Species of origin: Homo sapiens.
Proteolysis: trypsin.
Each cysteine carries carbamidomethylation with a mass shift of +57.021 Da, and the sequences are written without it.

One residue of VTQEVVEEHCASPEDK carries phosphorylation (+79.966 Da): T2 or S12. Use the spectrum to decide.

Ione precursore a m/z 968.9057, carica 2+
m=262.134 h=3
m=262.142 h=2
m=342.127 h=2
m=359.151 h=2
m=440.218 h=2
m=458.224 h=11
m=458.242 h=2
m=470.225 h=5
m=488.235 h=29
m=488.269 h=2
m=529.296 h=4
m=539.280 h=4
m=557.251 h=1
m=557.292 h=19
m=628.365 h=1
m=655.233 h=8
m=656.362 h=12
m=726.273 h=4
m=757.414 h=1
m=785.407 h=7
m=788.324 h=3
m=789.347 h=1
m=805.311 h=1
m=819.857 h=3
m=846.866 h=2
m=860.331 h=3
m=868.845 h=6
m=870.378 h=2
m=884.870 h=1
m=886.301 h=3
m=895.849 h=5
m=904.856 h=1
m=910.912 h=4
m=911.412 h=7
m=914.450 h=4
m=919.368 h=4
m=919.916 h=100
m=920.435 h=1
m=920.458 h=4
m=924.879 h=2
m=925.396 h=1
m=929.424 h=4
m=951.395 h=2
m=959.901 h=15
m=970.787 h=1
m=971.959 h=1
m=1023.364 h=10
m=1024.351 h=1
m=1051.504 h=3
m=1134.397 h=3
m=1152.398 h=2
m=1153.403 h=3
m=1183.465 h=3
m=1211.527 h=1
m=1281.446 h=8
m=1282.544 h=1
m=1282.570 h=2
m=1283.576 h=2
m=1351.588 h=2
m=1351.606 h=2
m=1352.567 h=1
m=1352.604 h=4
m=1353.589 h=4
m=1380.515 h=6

With the modification at S12, the peptide reads VTQEVVEEHCAS[+79.9663]PEDK. Modification at S12 explains b4 at 458.224, b5 at 557.292 and b6 at 656.362; modification at T2 does not.

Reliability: confident, 99%
Ions assigned:
m/z 919.916: p-H3PO4++
m/z 488.235: y4
m/z 557.292: b5
m/z 959.901: p-H2O++
m/z 656.362: b6
m/z 458.224: b4
m/z 1023.364: y8
m/z 1281.446: y10
m/z 655.233: y5
m/z 785.407: b7
m/z 1380.515: y11
m/z 868.845: y14++
m/z 895.849: b15++
m/z 470.225: y4-H2O
m/z 919.368: y15++
m/z 914.450: b8
m/z 726.273: y6
m/z 529.296: a5
m/z 539.280: b5-H2O
m/z 819.857: y14-H3PO4++
m/z 886.301: y7
m/z 860.331: y14-NH3++
m/z 1134.397: y9-H2O
m/z 1183.465: y10-H3PO4
m/z 788.324: y7-H3PO4
m/z 1051.504: b9
m/z 1283.576: b11 iso1
m/z 846.866: b15-H3PO4++
m/z 870.378: y15-H3PO4++
m/z 440.218: b4-H2O
m/z 342.127: int. PED
m/z 1351.588: b12-H3PO4
m/z 262.142: y2
m/z 1152.398: y9
m/z 1282.570: b11
m/z 1282.544: y11-H3PO4
m/z 628.365: a6
m/z 557.251: y5-H3PO4
m/z 757.414: a7
m/z 789.347: b14-H3PO4++
m/z 1211.527: b10